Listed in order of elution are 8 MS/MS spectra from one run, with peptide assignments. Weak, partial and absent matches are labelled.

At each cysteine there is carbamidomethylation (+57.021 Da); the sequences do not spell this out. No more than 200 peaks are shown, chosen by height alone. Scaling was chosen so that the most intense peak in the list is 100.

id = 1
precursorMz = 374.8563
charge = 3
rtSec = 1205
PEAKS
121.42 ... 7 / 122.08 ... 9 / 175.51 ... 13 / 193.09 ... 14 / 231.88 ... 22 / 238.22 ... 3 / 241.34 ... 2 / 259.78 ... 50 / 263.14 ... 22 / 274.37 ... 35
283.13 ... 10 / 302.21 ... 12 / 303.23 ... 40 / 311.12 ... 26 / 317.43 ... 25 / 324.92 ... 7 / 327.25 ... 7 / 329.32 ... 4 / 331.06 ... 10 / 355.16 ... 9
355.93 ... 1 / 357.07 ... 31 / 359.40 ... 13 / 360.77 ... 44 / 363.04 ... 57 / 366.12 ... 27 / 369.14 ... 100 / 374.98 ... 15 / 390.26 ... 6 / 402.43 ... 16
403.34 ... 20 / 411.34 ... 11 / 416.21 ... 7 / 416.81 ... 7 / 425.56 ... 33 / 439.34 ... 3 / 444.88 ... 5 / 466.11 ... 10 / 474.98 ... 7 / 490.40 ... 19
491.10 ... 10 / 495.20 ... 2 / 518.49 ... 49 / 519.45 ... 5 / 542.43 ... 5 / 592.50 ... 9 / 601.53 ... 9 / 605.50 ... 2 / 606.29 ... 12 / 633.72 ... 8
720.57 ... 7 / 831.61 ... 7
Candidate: ARVYDDEVR
Estimated probability: 80%
Competing matches: another sequence or form - 20%
Neutral mass: 1121.547 Da
Matched peaks: 274.37 -> y(2) | 403.34 -> y(3) | 518.49 -> y(4) | 259.78 -> y(4)²⁺ | 317.43 -> y(5)²⁺ | 327.25 -> b(3) | 490.40 -> b(4) | 605.50 -> b(5) | 303.23 -> b(5)²⁺ | 720.57 -> b(6) | 360.77 -> b(6)²⁺ | 425.56 -> b(7)²⁺ | 474.98 -> b(8)²⁺ | 439.34 -> y(7)-H2O²⁺ | 831.61 -> b(7)-H2O | 466.11 -> b(8)-H2O²⁺ | 369.14 -> precursor-H2O³⁺ | 519.45 -> y(4) isotope

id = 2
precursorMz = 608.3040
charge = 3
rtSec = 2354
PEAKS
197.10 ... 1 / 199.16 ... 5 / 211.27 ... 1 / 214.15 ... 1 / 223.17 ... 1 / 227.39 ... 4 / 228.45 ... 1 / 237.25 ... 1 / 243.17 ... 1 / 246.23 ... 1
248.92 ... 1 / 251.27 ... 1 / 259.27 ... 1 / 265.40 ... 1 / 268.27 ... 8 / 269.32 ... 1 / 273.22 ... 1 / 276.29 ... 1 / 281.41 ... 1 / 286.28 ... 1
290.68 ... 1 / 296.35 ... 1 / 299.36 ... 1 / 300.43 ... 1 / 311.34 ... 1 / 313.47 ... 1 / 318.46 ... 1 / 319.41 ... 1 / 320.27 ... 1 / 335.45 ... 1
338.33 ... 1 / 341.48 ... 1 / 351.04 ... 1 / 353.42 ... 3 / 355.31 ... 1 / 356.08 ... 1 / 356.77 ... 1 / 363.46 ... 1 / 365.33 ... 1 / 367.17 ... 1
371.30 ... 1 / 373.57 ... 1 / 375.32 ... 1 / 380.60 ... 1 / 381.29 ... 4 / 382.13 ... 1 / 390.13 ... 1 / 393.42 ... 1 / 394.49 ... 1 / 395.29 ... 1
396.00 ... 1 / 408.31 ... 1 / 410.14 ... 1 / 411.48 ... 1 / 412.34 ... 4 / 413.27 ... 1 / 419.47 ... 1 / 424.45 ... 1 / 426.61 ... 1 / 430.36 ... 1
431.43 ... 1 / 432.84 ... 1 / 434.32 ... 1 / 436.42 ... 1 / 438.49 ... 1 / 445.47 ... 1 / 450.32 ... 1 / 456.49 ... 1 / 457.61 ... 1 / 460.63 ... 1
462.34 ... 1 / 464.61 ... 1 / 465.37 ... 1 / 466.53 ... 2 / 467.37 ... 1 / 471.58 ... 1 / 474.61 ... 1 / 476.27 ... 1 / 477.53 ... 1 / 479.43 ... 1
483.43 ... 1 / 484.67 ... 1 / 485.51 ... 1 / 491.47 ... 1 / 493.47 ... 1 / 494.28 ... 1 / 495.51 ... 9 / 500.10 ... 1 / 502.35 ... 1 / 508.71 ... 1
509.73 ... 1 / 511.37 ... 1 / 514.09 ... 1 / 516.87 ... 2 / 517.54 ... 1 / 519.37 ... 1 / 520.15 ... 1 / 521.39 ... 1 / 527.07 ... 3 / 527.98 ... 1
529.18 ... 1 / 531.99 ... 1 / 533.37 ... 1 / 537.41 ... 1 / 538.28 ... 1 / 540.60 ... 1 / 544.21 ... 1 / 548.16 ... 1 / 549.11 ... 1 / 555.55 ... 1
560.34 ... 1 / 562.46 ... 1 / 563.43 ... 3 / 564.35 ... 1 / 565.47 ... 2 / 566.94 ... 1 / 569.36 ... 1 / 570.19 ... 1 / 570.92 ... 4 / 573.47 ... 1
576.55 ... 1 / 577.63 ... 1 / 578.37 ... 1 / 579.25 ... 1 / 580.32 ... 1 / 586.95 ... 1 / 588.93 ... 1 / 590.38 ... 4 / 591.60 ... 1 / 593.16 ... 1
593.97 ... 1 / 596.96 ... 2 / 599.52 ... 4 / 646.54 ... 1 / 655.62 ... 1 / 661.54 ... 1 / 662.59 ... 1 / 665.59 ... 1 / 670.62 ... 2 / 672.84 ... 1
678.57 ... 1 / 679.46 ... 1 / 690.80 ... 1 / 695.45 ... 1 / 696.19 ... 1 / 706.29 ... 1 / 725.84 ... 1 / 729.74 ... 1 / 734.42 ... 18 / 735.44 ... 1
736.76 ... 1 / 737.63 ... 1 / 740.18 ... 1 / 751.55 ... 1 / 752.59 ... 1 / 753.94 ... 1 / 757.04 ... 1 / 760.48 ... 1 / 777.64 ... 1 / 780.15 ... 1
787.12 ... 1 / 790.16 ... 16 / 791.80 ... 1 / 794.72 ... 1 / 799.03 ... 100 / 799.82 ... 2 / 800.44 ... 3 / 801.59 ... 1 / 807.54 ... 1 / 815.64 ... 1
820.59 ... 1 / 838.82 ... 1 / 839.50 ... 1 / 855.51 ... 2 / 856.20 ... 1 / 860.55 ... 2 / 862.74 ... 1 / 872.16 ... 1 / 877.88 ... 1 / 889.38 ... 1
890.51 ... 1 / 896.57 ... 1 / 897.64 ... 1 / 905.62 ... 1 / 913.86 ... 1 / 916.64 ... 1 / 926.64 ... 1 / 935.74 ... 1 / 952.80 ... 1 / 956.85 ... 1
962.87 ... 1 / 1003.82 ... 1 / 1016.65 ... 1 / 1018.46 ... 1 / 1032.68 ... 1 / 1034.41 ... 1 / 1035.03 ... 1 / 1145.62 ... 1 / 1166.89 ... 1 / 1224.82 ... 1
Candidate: LIEGAGHLPQEDW[+3.9949]PEK
Estimated probability: 85%
Competing matches: another sequence or form - 15%
Modifications: oxidation to kynurenine on W13 | Error: +0.2 ppm | Cleavages seen: 5 of 15 | Neutral mass: 1821.890 Da
Matched peaks: 563.43 -> y(4) | 516.87 -> y(8)²⁺ | 734.42 -> y(13)²⁺ | 799.03 -> y(14)²⁺ | 570.92 -> y(15)³⁺ | 227.39 -> b(2) | 790.16 -> y(14)-H2O²⁺ | 199.16 -> a(2) | 564.35 -> y(4) isotope

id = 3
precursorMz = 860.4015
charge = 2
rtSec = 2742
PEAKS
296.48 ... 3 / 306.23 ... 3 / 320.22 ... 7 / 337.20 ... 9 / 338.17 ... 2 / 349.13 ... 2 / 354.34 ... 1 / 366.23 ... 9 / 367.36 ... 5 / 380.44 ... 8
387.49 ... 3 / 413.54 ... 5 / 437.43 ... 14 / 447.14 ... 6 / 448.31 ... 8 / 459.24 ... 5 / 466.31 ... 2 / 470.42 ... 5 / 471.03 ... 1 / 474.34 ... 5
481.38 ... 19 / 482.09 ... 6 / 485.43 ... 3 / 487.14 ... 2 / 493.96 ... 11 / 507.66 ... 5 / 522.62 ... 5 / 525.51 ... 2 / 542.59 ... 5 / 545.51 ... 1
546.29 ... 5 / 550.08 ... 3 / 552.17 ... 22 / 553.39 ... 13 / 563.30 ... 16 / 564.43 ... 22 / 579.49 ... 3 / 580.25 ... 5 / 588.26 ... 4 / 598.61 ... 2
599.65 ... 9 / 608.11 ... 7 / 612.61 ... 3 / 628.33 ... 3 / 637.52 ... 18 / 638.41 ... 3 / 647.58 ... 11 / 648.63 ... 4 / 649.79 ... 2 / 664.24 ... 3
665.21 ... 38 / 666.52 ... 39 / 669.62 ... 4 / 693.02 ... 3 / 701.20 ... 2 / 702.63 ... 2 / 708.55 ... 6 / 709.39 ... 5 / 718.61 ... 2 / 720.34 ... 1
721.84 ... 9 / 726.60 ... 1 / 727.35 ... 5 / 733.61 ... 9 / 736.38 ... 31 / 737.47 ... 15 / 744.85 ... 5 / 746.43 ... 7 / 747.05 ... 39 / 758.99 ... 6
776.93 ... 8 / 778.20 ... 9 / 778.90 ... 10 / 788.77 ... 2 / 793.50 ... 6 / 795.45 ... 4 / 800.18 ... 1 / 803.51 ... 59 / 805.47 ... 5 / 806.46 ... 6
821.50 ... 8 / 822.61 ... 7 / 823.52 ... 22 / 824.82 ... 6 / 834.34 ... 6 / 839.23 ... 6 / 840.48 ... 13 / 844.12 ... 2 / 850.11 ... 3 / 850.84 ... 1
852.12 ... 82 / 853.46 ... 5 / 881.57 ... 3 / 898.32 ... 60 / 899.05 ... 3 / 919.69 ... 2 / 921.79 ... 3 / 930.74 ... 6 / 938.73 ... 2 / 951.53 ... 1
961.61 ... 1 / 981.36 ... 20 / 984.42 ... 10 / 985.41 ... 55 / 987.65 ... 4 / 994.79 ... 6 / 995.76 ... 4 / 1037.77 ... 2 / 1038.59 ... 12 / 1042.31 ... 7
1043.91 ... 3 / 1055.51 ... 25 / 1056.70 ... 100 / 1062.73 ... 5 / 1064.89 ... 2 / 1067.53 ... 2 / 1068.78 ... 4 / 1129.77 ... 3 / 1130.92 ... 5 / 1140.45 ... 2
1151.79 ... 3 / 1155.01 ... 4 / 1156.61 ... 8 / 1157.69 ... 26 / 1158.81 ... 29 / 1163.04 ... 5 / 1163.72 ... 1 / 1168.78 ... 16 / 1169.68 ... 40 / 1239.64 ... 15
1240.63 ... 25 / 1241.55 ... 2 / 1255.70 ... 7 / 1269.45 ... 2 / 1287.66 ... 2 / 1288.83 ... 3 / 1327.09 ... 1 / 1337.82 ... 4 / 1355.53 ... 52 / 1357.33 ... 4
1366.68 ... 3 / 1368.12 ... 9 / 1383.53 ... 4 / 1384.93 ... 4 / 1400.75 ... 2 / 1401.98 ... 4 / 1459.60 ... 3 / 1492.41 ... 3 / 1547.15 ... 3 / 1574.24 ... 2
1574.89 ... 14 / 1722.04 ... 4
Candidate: DLHDAIASGNYPEW[+3.9949]K
Estimated probability: 90%
Modifications: oxidation to kynurenine on W14 | Error: -0.9 ppm | Cleavages seen: 10 of 14 | Neutral mass: 1718.788 Da
Matched peaks: 337.20 -> y(2) | 466.31 -> y(3) | 563.30 -> y(4) | 840.48 -> y(6) | 984.42 -> y(8) | 1055.51 -> y(9) | 1168.78 -> y(10) | 1239.64 -> y(11) | 366.23 -> b(3) | 481.38 -> b(4) | 552.17 -> b(5) | 665.21 -> b(6) | 736.38 -> b(7) | 823.52 -> b(8) | 1157.69 -> b(11) | 1383.53 -> b(13) | 320.22 -> y(2)-NH3 | 448.31 -> y(3)-H2O | 546.29 -> y(4)-NH3 | 1038.59 -> y(9)-NH3 | 805.47 -> b(8)-H2O | 1366.68 -> b(13)-NH3 | 637.52 -> a(6) | 737.47 -> b(7) isotope

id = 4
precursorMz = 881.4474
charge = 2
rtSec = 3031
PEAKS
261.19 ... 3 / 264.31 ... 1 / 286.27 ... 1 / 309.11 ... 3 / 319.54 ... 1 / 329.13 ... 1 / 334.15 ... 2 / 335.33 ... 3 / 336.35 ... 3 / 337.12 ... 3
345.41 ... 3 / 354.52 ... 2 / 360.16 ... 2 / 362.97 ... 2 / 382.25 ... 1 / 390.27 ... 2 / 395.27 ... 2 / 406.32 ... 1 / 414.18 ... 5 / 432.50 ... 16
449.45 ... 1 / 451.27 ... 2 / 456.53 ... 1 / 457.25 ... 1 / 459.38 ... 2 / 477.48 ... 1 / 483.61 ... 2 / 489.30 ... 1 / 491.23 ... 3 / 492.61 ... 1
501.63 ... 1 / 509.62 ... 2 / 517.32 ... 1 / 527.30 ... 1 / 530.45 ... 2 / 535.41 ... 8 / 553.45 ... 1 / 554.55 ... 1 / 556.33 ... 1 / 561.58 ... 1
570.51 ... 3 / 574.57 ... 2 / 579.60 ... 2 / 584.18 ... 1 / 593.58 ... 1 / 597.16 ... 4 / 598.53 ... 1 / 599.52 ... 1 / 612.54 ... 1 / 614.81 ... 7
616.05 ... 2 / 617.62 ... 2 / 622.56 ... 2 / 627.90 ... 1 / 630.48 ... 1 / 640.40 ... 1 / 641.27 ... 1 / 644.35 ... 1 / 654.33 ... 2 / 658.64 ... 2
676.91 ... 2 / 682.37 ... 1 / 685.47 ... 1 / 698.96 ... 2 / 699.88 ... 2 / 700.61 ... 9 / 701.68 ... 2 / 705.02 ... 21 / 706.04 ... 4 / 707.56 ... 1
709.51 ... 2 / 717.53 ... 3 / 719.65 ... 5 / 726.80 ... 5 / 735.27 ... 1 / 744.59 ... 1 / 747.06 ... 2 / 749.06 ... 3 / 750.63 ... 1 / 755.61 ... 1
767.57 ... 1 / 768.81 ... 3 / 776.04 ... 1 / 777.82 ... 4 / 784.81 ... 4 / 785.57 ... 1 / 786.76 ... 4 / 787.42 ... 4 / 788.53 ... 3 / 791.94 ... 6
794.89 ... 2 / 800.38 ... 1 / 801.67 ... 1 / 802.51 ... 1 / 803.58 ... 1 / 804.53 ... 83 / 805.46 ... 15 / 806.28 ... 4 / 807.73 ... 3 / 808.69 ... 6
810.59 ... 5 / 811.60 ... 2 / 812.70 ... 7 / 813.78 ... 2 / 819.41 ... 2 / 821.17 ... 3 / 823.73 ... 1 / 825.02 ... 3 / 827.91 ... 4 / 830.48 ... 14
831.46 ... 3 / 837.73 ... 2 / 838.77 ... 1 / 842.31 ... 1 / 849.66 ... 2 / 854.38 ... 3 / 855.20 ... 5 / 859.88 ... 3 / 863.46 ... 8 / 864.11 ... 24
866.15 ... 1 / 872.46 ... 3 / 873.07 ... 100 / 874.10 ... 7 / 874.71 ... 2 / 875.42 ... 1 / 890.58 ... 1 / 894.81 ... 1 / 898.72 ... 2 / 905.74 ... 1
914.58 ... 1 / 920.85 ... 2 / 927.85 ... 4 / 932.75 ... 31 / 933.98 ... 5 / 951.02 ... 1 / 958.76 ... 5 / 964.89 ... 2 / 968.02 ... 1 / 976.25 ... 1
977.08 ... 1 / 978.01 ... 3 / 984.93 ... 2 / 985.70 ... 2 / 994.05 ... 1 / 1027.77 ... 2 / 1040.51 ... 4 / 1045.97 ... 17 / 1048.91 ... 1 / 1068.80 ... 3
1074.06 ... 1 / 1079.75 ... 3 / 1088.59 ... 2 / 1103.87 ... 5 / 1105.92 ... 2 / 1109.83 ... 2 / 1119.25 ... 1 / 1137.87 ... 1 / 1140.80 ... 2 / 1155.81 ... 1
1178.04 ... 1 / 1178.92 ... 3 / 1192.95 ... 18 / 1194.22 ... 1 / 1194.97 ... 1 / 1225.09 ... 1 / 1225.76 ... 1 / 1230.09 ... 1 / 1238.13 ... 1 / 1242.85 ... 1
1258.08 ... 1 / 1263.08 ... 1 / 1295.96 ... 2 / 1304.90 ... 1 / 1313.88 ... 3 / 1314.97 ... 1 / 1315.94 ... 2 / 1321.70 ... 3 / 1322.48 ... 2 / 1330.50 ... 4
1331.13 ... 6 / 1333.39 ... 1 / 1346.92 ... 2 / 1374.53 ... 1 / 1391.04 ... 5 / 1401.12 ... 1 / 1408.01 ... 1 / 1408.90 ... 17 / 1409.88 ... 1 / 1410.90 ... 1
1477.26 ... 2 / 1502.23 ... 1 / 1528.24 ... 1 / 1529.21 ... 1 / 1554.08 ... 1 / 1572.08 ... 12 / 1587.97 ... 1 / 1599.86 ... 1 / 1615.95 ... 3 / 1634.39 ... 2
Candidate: W[+3.9949]YSEFLKPQFPTSK
Estimated probability: 90%
Modifications: oxidation to kynurenine on W1 | Error: +1.6 ppm | Cleavages seen: 10 of 13 | Neutral mass: 1760.880 Da
Matched peaks: 335.33 -> y(3) | 432.50 -> y(4) | 579.60 -> y(5) | 804.53 -> y(7) | 932.75 -> y(8) | 1045.97 -> y(9) | 1192.95 -> y(10) | 1408.90 -> y(12) | 705.02 -> y(12)²⁺ | 1572.08 -> y(13) | 354.52 -> b(2) | 570.51 -> b(4) | 717.53 -> b(5) | 830.48 -> b(6) | 958.76 -> b(7) | 1615.95 -> b(13) | 1391.04 -> y(12)-H2O | 812.70 -> b(6)-H2O | 1313.88 -> b(10)-NH3 | 805.46 -> y(7) isotope | 813.78 -> b(6)-H2O isotope | 831.46 -> b(6) isotope | 1314.97 -> b(10)-NH3 isotope

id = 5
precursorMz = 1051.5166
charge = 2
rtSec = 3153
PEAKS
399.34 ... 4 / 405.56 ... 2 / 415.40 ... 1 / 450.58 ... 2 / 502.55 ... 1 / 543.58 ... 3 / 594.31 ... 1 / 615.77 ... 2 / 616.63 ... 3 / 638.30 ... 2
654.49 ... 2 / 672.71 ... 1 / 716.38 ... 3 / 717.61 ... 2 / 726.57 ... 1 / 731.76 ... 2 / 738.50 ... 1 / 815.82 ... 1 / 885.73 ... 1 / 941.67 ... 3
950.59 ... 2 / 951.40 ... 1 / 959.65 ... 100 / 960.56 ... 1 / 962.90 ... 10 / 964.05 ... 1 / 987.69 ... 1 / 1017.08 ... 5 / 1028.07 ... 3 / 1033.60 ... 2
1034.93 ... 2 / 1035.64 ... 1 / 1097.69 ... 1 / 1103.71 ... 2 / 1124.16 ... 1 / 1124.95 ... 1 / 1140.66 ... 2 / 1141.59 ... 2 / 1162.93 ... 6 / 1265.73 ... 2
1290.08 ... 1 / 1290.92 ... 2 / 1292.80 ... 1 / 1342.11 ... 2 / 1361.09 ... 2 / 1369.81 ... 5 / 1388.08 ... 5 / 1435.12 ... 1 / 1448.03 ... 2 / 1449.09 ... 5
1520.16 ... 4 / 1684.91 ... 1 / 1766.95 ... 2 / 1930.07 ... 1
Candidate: ANPNADASAQQ[+0.9840]AFVTNVINR
Estimated probability: 35%
Competing matches: ANPNADASAQ[+0.9840]QAFVTNVINR - 20%; ANPN[+0.9840]ADASAQQAFVTNVINR - 15%; AN[+0.9840]PNADASAQQAFVTNVINR - 15%; another sequence or form - 15%
Neutral mass: 2101.019 Da
Matched peaks under the best match: 615.77 -> y(5) | 962.90 -> y(8) | 1162.93 -> y(10) | 1290.92 -> y(11) | 1449.09 -> y(13) | 1520.16 -> y(14) | 1369.81 -> b(14)-NH3 | 964.05 -> y(8) isotope

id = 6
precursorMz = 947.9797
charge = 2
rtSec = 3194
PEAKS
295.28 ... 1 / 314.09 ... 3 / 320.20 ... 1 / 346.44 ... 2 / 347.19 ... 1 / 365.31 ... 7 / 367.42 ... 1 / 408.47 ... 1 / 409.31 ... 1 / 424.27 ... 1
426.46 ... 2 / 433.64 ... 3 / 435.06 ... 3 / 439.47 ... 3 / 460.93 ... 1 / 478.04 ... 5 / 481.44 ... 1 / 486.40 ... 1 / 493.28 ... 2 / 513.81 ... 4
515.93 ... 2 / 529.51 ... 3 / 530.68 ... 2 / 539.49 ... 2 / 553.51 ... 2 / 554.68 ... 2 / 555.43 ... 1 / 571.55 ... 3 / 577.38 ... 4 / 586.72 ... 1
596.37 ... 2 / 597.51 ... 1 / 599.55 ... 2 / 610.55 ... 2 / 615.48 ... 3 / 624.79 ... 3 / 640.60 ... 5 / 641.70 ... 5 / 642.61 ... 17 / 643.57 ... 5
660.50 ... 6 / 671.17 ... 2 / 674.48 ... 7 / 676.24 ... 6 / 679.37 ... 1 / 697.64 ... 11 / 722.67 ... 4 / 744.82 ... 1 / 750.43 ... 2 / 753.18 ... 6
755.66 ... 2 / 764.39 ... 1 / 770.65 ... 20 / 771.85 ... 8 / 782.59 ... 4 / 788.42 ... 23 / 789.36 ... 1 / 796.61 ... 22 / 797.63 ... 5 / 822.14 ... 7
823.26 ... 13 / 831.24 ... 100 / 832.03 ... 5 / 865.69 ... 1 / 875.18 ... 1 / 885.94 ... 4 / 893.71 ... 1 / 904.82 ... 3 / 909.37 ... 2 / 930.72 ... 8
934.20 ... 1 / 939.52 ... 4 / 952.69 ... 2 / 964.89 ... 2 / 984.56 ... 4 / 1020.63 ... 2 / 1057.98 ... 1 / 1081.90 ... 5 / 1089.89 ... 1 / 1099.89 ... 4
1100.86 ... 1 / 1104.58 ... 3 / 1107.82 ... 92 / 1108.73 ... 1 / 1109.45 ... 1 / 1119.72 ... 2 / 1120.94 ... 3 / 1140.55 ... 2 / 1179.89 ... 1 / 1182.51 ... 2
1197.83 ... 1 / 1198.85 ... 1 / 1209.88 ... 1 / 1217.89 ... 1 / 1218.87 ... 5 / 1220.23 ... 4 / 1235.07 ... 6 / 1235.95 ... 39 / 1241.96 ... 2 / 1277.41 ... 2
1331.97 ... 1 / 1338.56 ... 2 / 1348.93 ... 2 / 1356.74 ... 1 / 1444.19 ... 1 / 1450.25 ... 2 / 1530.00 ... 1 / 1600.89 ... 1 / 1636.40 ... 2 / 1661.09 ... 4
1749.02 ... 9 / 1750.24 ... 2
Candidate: FSPNTLQPTIVSASW[+3.9949]DK
Estimated probability: 85%
Competing matches: another sequence or form - 15%
Modifications: oxidation to kynurenine on W15 | Error: -1.3 ppm | Cleavages seen: 10 of 16 | Neutral mass: 1893.945 Da
Matched peaks: 539.49 -> y(4) | 610.55 -> y(5) | 697.64 -> y(6) | 796.61 -> y(7) | 1107.82 -> y(10) | 554.68 -> y(10)²⁺ | 1235.95 -> y(11) | 1348.93 -> y(12) | 782.59 -> y(14)²⁺ | 1661.09 -> y(15) | 831.24 -> y(15)²⁺ | 660.50 -> b(6) | 788.42 -> b(7) | 1099.89 -> b(10) | 1749.02 -> b(16) | 1218.87 -> y(11)-NH3 | 529.51 -> b(5)-H2O | 642.61 -> b(6)-H2O | 770.65 -> b(7)-H2O | 1081.90 -> b(10)-H2O | 789.36 -> b(7) isotope | 797.63 -> y(7) isotope | 1100.86 -> b(10) isotope | 1108.73 -> y(10) isotope

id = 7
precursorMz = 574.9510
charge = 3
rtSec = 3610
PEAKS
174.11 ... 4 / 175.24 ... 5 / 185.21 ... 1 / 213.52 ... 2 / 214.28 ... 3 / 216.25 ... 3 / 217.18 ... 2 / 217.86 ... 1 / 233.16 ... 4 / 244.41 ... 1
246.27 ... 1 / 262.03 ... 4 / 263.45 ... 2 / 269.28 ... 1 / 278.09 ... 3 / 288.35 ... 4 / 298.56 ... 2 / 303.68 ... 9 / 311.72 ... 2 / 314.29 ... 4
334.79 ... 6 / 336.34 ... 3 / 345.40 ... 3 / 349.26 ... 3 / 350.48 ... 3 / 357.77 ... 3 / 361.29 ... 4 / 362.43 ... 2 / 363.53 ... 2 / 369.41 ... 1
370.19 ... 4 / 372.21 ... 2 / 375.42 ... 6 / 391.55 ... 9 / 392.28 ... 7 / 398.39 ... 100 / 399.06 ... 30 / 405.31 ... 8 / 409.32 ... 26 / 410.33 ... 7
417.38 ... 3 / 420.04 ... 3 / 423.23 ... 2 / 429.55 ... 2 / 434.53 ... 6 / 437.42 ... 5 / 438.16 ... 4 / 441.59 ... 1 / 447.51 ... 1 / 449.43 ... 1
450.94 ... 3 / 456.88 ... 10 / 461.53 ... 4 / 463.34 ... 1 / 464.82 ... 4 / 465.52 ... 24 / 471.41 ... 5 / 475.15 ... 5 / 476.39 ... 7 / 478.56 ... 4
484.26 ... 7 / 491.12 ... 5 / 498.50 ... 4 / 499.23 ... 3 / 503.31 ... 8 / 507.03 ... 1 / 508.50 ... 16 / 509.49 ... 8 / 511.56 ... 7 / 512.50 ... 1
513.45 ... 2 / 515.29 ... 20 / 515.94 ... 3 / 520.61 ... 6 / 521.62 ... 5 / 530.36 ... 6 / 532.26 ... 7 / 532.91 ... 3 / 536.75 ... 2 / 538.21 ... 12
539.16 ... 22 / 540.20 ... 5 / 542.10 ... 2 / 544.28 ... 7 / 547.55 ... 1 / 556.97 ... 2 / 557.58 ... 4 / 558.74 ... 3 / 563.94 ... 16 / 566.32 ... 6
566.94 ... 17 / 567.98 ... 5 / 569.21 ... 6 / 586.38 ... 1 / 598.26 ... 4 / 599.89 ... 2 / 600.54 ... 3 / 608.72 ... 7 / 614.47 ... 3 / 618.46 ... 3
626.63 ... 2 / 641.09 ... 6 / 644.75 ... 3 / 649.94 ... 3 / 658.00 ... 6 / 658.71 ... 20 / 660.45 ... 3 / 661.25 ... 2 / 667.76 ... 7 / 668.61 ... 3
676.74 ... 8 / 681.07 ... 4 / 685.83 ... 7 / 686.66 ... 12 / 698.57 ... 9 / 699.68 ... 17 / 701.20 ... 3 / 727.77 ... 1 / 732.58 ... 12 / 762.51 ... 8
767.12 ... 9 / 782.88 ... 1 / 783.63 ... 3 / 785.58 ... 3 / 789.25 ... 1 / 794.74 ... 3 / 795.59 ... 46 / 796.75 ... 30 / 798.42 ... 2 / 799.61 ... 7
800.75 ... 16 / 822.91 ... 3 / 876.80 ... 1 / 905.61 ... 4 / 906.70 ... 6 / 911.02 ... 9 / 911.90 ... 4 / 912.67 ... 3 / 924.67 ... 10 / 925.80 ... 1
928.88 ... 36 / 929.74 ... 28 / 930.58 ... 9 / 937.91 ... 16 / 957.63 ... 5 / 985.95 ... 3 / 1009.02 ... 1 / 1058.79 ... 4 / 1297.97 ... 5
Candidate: HWITFNEPW[+3.9949]VFSR
Estimated probability: 90%
Modifications: oxidation to kynurenine on W9 | Error: -0.1 ppm | Cleavages seen: 7 of 12 | Neutral mass: 1721.831 Da
Matched peaks: 175.24 -> y(1) | 409.32 -> y(3) | 508.50 -> y(4) | 698.57 -> y(5) | 795.59 -> y(6) | 398.39 -> y(6)²⁺ | 924.67 -> y(7) | 437.42 -> b(3) | 799.61 -> b(6) | 513.45 -> b(8)²⁺ | 658.00 -> b(10)²⁺ | 391.55 -> b(6)-H2O²⁺ | 410.33 -> y(3) isotope | 796.75 -> y(6) isotope | 925.80 -> y(7) isotope

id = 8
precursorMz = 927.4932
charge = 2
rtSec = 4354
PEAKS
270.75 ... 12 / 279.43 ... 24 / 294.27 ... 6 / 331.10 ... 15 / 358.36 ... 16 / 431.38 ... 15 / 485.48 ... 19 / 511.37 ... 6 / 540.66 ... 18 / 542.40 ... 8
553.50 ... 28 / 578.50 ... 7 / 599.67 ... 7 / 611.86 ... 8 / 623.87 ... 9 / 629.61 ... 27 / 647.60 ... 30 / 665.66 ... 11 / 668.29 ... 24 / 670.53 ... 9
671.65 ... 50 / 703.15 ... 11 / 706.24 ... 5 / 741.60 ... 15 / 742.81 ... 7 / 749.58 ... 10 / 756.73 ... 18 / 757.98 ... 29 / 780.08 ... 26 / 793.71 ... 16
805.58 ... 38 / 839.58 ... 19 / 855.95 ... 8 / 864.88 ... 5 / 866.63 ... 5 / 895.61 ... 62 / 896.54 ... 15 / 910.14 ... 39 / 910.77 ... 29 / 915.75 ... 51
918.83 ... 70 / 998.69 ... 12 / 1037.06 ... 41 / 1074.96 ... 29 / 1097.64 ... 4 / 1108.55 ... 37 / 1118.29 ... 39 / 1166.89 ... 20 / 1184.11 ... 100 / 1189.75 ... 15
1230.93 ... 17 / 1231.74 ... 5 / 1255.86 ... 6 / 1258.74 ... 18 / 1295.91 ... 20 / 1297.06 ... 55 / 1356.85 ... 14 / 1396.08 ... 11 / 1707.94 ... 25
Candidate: TPLFVINAAFDSW[+3.9949]QIK
Estimated probability: 85%
Competing matches: another sequence or form - 15%
Modifications: oxidation to kynurenine on W13 | Error: -0.3 ppm | Cleavages seen: 8 of 15 | Neutral mass: 1852.972 Da
Matched peaks: 578.50 -> y(4) | 665.66 -> y(5) | 998.69 -> y(8) | 1297.06 -> y(11) | 1396.08 -> y(12) | 671.65 -> b(6) | 1074.96 -> b(10) | 1189.75 -> b(11) | 1707.94 -> b(15) | 647.60 -> y(5)-H2O | 1166.89 -> y(10)-NH3 | 294.27 -> b(3)-H2O | 540.66 -> b(5)-H2O | 839.58 -> b(8)-NH3 | 1258.74 -> b(12)-H2O | 431.38 -> a(4) | 910.77 -> b(9)-NH3 or y(7)-NH3 | 918.83 -> precursor-H2O²⁺

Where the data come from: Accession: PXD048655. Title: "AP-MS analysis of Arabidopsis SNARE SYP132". The sample was prepared from Arabidopsis thaliana. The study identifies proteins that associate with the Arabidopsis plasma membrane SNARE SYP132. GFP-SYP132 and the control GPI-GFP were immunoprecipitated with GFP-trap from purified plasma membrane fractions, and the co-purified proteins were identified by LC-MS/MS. Recorded for this sample: material: plasma membrane fraction, GFP-trap co-immunoprecipitate. Proteins were digested with trypsin. Instrument: LTQ Orbitrap Elite, CID. Expect fragment mass errors of up to 0.5 m/z.